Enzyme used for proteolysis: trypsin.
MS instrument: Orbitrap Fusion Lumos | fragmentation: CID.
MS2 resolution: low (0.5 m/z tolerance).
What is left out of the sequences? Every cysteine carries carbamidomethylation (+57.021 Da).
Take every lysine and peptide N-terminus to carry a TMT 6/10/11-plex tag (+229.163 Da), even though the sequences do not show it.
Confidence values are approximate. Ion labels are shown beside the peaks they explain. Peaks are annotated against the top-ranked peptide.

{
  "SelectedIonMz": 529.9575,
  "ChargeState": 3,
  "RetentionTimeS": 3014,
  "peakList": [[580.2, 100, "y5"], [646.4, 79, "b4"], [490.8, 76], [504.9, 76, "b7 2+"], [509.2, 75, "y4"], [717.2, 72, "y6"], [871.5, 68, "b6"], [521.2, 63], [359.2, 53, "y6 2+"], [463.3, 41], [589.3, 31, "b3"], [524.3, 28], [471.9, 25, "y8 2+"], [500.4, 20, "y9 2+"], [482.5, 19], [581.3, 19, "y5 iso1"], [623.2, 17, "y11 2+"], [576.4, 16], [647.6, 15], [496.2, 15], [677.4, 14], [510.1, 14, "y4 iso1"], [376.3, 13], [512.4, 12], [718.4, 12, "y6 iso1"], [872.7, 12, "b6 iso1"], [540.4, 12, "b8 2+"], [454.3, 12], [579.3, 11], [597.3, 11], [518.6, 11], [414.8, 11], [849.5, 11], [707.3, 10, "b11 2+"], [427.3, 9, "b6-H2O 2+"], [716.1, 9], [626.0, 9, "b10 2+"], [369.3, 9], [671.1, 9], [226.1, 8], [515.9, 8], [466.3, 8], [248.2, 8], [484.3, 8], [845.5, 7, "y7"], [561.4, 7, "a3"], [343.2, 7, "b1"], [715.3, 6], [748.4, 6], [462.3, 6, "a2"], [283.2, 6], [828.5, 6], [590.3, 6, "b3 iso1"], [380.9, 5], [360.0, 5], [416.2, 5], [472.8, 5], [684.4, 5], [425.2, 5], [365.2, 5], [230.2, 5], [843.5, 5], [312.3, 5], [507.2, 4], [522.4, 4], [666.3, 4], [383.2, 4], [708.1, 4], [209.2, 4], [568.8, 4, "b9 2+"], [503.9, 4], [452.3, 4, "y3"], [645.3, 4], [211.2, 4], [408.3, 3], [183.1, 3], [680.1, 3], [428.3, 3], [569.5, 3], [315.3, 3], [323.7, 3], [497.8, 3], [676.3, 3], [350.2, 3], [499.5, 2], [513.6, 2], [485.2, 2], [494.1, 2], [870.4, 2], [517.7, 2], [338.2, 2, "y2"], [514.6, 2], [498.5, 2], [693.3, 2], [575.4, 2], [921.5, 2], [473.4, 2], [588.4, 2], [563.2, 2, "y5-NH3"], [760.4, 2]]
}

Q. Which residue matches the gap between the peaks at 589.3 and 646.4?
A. Between the peaks lies a gap of 57.1, matching glycine (G), for which the residue mass is 57.0.

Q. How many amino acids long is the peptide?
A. Peptide length = 12 residues.

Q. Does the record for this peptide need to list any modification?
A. No.

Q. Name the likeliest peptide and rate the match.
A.
1. IFVGPQHAGNYR (near certain)

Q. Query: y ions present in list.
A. y2, y3, y4, y5, y6, y7, y8, y9 and y11.

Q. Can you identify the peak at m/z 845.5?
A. What appears at m/z 845.5 is y7, namely the last 7 residues (QHAGNYR), charge 1+.

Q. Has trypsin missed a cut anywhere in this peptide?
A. Zero.

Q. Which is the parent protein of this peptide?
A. Alpha-1B-glycoprotein (A1BG, P04217), residues 458 to 469.